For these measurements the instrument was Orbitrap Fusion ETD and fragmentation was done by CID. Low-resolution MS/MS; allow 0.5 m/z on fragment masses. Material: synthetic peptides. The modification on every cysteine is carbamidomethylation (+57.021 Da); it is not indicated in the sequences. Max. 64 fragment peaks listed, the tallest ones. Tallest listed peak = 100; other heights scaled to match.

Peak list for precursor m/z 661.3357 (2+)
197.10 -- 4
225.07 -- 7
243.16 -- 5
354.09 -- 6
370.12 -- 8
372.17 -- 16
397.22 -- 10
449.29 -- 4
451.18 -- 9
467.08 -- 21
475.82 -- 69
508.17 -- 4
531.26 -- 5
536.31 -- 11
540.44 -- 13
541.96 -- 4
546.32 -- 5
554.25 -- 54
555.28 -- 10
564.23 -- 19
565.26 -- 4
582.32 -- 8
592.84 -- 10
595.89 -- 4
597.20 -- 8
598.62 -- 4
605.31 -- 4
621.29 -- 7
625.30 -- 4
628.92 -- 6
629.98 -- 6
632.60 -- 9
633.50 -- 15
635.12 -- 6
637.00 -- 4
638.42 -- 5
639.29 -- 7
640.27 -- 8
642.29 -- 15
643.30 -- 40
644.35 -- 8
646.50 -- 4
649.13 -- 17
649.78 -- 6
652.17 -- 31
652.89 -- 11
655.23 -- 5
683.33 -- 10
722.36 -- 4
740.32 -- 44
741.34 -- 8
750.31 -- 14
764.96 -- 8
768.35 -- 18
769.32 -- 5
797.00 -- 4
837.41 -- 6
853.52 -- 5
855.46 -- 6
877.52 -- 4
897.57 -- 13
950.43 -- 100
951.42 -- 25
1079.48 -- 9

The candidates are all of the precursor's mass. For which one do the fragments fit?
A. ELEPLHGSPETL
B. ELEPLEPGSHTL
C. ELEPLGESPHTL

C: ELEPLGESPHTL.

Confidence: firm, 99%
Annotated peaks: [(370.12, "y3"), (467.08, "y4"), (554.25, "y5"), (683.33, "y6"), (740.32, "y7"), (853.52, "y8"), (950.43, "y9"), (475.82, "y9++"), (1079.48, "y10"), (540.44, "y10++"), (243.16, "b2"), (372.17, "b3"), (582.32, "b5"), (639.29, "b6"), (768.35, "b7"), (855.46, "b8"), (449.29, "y4-H2O"), (722.36, "y7-H2O"), (225.07, "b2-H2O"), (354.09, "b3-H2O"), (451.18, "b4-H2O"), (564.23, "b5-H2O"), (621.29, "b6-H2O"), (750.31, "b7-H2O"), (837.41, "b8-H2O"), (536.31, "y5-H2O or b10-H2O++"), (652.17, "p-H2O++"), (555.28, "y5 M+1"), (741.34, "y7 M+1"), (769.32, "b7 M+1"), (951.42, "y9 M+1")]